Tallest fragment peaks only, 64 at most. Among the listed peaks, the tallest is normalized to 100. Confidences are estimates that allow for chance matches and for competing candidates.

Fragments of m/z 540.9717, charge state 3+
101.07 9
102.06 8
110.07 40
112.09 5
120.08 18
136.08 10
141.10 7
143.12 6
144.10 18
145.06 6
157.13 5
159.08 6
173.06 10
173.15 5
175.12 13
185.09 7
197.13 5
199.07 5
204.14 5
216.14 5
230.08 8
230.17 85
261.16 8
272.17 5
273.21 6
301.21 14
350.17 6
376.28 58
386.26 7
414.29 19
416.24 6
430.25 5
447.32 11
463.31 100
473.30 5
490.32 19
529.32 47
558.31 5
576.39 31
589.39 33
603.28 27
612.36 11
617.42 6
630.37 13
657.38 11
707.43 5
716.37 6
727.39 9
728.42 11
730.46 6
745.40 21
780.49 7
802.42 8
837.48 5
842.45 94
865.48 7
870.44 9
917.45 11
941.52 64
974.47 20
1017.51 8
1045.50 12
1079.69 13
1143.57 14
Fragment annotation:
* 230.08 = internal GDG
* 230.17 = cleaved tag
* 273.21 = a1+
* 301.21 = b1+
* 376.28 = y1+
* 414.29 = b2+
* 463.31 = y2+
* 529.32 = b3+
* 576.39 = y3+
* 612.36 = b4-H2O+
* 630.37 = b4+
* 727.39 = b5-H2O+
* 745.40 = b5+
* 802.42 = b6+
* 917.45 = b7+
* 974.47 = b8+
* 1017.51 = a9+
* 1045.50 = b9+
Proposed peptide: (tmt)-AIDTDGDGAISK(tmt) (good, 90%)
Mods: a TMT 6/10/11-plex tag on the N-terminus and a TMT 6/10/11-plex tag on K12
Source protein: Ca2+ sensor (EF-Hand superfamily) (H16_A3531, Q0K5Y1)
Taxon: Cupriavidus necator
Observed mass: 1619.893 Da

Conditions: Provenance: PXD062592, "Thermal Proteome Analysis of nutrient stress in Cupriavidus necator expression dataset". Material from Cupriavidus necator H16 was analysed. The sample: strain: H16; material: cells. The digest was prepared with trypsin. Recorded on Q Exactive. Multiply charged fragments may be listed at their singly charged m/z, since the data were charge-deconvoluted.